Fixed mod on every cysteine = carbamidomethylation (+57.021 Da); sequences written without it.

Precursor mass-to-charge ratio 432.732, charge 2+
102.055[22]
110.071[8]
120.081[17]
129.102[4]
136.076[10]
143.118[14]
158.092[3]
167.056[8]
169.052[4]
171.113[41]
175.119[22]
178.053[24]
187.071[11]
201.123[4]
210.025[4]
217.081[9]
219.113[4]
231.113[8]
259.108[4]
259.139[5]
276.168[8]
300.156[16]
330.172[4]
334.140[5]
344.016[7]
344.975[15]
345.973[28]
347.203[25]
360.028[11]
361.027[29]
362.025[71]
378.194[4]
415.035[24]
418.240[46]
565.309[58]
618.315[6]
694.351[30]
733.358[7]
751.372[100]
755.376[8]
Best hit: LGEFAATR (very strong, 99%)
PTMs: none; Calculated mass: 863.4501 Da; Backbone bonds with an ion: 7 of 7; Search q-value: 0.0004; Order not shown by the fragments: none
Marked peaks:
175.119 y1+
276.168 y2+
347.203 y3+
418.240 y4+
565.309 y5+
694.351 y6+
751.372 y7+
171.113 b2+
300.156 b3+
158.092 y1-NH3+
259.139 y2-NH3+
733.358 y7-H2O+
143.118 a2+
187.071 internal GE
219.113 internal FA
334.140 internal GEF
102.055 imm. E
120.081 imm. F

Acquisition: The digestion used trypsin. The instrument was Orbitrap Fusion. Fragments with a clear isotope pattern were recalculated as singly charged ions.